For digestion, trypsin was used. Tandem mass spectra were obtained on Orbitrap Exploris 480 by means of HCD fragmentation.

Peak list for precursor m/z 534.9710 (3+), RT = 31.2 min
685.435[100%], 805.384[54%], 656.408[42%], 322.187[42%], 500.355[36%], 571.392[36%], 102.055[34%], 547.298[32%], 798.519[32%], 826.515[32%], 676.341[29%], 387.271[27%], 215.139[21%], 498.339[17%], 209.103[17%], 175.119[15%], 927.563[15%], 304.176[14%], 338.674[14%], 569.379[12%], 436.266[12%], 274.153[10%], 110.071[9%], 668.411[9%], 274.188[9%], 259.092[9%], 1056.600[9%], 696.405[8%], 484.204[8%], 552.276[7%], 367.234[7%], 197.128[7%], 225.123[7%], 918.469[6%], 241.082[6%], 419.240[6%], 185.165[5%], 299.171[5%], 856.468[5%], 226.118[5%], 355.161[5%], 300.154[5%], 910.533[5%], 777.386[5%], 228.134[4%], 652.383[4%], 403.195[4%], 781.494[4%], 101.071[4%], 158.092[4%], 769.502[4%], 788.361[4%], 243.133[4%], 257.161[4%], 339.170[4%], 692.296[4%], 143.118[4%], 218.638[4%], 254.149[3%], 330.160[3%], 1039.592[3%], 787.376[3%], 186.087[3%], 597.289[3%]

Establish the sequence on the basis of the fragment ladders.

Precursor (3+) at m/z 534.9710: neutral mass 1601.891 Da.

y series, read from the C-terminus, beginning at water plus a proton (19.018):
y1 175.119: +156.101 = R
y2 274.188: +99.069 = V
y3 387.271: +113.083 = L/I
y4 500.355: +113.084 = L/I
y5 571.392: +71.037 = A
y6 685.435: +114.043 = N
y7 798.519: +113.084 = L/I
y8 927.563: +129.044 = E
y9 1056.600: +129.037 = E
Remaining mass between the last y ion and MH+: 546.30 = residues left unassigned

b-ion ladder, read starting at the N-terminus, from a single proton (1.007):
b2 209.103: +208.096 = possibly A + H (order not shown)
b3 322.187: +113.084 = L/I
b4 419.240: +97.053 = P
b5 547.298: +128.058 = Q
b6 676.341: +129.043 = E
b7 805.384: +129.043 = E
b8 918.469: +113.085 = L/I

From these steps alone: [gap 208.096]LPQEELNALLVR. L is written for L/I.

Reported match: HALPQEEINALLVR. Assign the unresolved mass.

HA accounts for the 208.096 gap (calc. 208.096).
Total: 1601.889 Da calculated, 1601.891 Da from the precursor.

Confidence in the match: 0.99
Peaks accounted for: 175.119 is y1 +R; 274.188 is y2 +V; 387.271 is y3 +L; 500.355 is y4 +L; 571.392 is y5 +A; 685.435 is y6 +N; 798.519 is y7 +I; 927.563 is y8 +E; 1056.600 is y9 +E; 209.103 is b2 +HA; 322.187 is b3 +L; 419.240 is b4 +P; 547.298 is b5 +Q; 274.153 is b5²⁺; 676.341 is b6 +E; 338.674 is b6²⁺; 805.384 is b7 +E; 403.195 is b7²⁺; 918.469 is b8 +I; 552.276 is b10²⁺ +NA; 158.092 is y1-NH3; 257.161 is y2-NH3; 668.411 is y6-NH3; 781.494 is y7-NH3; 910.533 is y8-NH3; 304.176 is b3-H2O; 330.160 is b6-NH3²⁺; 787.376 is b7-H2O; 788.361 is b7-NH3; 777.386 is a7; 186.087 is internal-NA; 226.118 is internal-PQ; 228.134 is internal-IN; 241.082 is internal-EE-H2O; 259.092 is internal-EE; 299.171 is internal-INA; 355.161 is internal-PQE; 484.204 is internal-PQEE; 597.289 is internal-PQEEI; 101.071 is immonium Q; 102.055 is immonium E; 110.071 is immonium H
Looks chimeric with: ELGLSAPILR [z=2] - 243.133 is b2; 300.154 is b3; 498.339 is y4; 569.379 is y5; 656.408 is y6; 826.515 is y8